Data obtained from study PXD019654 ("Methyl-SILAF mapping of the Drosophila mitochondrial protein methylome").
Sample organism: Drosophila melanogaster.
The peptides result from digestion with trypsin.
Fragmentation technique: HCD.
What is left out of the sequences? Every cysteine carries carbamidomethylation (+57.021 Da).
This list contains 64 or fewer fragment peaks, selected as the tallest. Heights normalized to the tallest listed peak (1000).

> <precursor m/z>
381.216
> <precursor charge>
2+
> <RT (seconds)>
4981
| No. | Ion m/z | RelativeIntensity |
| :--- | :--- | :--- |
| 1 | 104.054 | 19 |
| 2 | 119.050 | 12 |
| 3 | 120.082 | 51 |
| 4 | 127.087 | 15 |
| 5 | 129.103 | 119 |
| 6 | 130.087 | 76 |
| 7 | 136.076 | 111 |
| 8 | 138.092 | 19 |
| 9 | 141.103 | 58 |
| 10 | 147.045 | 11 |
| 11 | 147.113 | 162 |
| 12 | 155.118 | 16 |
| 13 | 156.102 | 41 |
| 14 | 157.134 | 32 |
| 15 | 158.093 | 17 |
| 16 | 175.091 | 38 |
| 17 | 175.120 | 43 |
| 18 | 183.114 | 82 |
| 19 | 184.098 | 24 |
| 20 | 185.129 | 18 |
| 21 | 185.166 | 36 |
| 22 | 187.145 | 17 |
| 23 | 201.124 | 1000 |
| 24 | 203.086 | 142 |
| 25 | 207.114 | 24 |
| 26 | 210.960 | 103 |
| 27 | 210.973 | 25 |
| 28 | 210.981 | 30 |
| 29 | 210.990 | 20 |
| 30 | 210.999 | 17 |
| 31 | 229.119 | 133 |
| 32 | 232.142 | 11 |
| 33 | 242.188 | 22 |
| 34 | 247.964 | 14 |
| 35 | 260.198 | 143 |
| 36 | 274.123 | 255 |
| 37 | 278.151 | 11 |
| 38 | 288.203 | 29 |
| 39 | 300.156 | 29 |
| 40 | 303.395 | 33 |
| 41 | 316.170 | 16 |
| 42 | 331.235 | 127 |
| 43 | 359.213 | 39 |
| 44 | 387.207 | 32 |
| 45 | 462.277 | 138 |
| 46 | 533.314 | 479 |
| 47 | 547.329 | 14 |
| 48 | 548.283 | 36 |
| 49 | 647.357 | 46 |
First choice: DLAMALK
Certainty: secure
Theoretical neutral mass: 760.4153 Da
Matched intensity: 75%
Bond coverage: 5 of 6
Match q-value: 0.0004
Protein: von Willebrand factor A domain-containing protein 8 (c12.2, M9PHH0)
Location: 1343-1349
Observed mass: 760.417 Da
Order not shown by the fragments: D1-L2
Assigned peaks: 104.054: immonium M, 129.103: y1-H2O, 130.087: y1-NH3, 147.113: y1, 157.134: int. LA-CO, 175.091: int. AM-CO, 185.129: int. LA, 201.124: a2, 203.086: int. AM, 229.119: b2, 242.188: y2-H2O, 260.198: y2, 274.123: int. AMA, 300.156: b3, 316.170: int. LAM, 331.235: y3, 387.207: int. LAMA, 462.277: y4, 533.314: y5